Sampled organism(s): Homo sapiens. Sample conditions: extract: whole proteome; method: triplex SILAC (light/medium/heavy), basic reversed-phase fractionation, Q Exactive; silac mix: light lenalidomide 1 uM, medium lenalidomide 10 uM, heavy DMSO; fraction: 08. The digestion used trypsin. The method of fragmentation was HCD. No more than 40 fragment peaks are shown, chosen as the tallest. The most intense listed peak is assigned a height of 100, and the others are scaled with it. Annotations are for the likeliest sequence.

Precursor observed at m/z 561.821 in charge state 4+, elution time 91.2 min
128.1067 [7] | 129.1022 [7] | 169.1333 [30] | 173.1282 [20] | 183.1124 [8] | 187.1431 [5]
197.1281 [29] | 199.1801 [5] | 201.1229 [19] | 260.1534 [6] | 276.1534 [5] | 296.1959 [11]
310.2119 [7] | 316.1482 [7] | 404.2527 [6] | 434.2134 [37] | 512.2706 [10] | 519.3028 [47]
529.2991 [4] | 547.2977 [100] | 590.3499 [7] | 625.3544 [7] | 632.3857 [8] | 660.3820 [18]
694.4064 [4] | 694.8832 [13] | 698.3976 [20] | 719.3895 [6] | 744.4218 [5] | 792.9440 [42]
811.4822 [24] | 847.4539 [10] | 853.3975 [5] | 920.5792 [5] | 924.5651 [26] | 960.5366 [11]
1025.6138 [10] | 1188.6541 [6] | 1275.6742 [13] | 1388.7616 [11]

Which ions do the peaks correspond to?
b4 (547.2977), a4 (519.3028), y14(2+) (792.9440), b3 (434.2134), internal PV-CO (169.1333), internal PV (197.1281), internal LS-CO (173.1282), internal LS (201.1229), b5 (660.3820), y11 (1275.6742), y12(2+) (694.8832), y12 (1388.7616), y8 (960.5366), y7 (847.4539), internal PVLSD (512.2706), a5 (632.3857), internal LS-H2O (183.1124), y1-H2O (129.1022), internal PVLSDI (625.3544), internal IPV (310.2119), y5 (590.3499), internal LSD (316.1482), y10 (1188.6541), y6 (719.3895), y3 (404.2527), y13(2+) (744.4218), y2 (276.1534)

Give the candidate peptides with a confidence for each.
RYNIIPVLSDILQESVKEK 99%

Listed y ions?
y2, y3, y5, y6, y7, y8, y10, y11, y12, y13 and y14.

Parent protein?
V-type proton ATPase subunit H (ATP6V1H, Q9UI12), residues 262 to 280.

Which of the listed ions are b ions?
b3, b4 and b5.